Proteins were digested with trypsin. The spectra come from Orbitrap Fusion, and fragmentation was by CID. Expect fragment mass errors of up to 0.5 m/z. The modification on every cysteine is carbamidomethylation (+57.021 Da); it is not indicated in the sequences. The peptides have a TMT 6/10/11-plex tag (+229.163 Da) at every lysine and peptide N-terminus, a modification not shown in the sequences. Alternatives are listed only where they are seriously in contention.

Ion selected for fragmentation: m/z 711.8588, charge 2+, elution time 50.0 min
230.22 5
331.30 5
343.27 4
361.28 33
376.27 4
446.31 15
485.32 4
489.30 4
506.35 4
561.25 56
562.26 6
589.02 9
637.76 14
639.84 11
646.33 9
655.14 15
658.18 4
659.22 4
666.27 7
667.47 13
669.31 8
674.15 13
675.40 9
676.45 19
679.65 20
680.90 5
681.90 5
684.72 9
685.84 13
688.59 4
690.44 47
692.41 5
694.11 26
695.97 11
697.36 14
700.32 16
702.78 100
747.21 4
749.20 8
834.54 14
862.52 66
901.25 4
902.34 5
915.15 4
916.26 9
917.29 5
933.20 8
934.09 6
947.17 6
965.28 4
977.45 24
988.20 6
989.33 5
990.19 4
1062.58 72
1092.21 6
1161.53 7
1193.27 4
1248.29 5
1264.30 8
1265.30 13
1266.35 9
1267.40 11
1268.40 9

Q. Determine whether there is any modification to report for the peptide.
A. Nope.

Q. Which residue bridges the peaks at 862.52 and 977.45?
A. Spacing 114.93 -> aspartate (D), residue mass 115.03.

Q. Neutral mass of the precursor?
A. The value is 1421.703 Da, the product of (m/z − 1.00728) and 2.

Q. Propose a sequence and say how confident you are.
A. TDDLCLDVSR (prob. 0.99)

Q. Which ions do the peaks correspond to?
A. p-H2O++ (702.78), b7 (1062.58), y7 (862.52), b3 (561.25), y3 (361.28), y8 (977.45), b2 (446.31), b5 (834.54), a4 (646.33), b8 (1161.53), b3 isotope (562.26), b1 (331.30), y3-H2O (343.27), y8++ (489.30)

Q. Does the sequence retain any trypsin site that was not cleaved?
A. Count: 0.

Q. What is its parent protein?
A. Polypeptide N-acetylgalactosaminyltransferase 13 (GALNT13, Q8IUC8), residues 477 to 486.

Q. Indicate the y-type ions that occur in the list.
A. y3, y7 and y8.